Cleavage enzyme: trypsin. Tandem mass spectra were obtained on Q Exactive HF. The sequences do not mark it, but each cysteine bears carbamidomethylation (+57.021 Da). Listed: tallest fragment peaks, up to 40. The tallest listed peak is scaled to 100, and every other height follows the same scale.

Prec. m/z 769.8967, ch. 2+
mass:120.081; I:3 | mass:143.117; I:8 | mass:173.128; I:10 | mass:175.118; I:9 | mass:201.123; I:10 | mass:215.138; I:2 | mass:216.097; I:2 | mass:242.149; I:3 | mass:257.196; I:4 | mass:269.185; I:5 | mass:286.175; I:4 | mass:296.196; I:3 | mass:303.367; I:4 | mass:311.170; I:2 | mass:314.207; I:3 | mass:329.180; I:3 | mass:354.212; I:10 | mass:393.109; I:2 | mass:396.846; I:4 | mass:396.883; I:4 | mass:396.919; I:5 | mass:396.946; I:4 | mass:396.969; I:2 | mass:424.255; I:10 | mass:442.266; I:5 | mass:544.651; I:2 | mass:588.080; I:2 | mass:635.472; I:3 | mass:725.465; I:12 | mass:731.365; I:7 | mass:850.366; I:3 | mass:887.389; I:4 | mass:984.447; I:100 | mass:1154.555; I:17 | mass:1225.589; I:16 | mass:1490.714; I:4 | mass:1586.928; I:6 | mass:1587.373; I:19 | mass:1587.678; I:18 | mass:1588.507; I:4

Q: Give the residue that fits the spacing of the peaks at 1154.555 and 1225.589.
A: The distance between the peaks is 71.034, which fits the residue mass of alanine (A), 71.037.

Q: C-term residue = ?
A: Arginine (R).

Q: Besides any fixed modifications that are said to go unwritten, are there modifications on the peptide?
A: None.

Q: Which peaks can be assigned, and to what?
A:
y1 175.118
y8 887.389
y9 984.447
y11 1154.555
y12 1225.589
b2 201.123
b3 314.207
b5 442.266
b3-H2O 296.196
b5-H2O 424.255
a2 173.128
int. NT 216.097
int. LAG 242.149

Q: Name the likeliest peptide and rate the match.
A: {"SLLAGLPSSGENTHR": "99%"}

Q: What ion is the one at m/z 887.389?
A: The peak at m/z 887.389 comes from y8, that is, the last 8 residues (SSGENTHR), charge 1+.

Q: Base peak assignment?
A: The ion observed at m/z 984.447 is y9. It represents the last 9 residues (PSSGENTHR), charge 1+.

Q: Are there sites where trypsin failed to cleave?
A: Count: 0.

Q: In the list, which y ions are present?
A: y1, y8, y9, y11 and y12.